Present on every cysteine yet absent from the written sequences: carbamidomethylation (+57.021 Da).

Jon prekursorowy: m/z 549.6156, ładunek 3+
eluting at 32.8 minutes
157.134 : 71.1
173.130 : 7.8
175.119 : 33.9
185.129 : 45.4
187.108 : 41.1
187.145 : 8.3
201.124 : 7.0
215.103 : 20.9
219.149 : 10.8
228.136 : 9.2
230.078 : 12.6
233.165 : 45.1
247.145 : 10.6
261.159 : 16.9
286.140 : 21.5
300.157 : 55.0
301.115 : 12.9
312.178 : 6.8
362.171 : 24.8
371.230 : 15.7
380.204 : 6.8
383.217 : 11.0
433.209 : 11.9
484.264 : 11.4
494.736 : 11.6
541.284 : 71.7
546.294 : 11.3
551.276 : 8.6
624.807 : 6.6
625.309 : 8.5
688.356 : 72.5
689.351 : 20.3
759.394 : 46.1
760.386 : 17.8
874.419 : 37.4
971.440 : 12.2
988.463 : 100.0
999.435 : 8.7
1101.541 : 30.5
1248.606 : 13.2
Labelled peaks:
y1 +R 175.119
y2 +H 312.178
y3 +A 383.217
y4 +T 484.264
y5 +G 541.284
y6 +F 688.356
y7 +A 759.394
y7^2 380.204
y8 +D 874.419
y9 +N 988.463
y9^2 494.736
y10 +I 1101.541
y10^2 551.276
y11 +F 1248.606
y11^2 624.807
b2 +LA 185.129
b3 +D 300.157
b5 +VF 546.294
y9-17 971.440
a2 157.134
DV-28 internal 187.108
DV internal 215.103
VF-28 internal 219.149
IN internal 228.136
ND internal 230.078
FI-28 internal 233.165
VF internal 247.145
FI internal 261.159
ADV internal 286.140
NDA internal 301.115
DVF internal 362.171
ADVF internal 433.209
y11^2 iso1 625.309
What it could be:
1) LADVFINDAFGTAHR (99%)
Mods: none
Error: +2.3 ppm
Bond coverage: 13 of 14
Stretches of unproven order: L1-A2

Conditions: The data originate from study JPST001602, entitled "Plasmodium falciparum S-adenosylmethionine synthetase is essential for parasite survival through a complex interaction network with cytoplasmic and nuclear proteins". The digesting enzyme was trypsin. The method of fragmentation was HCD.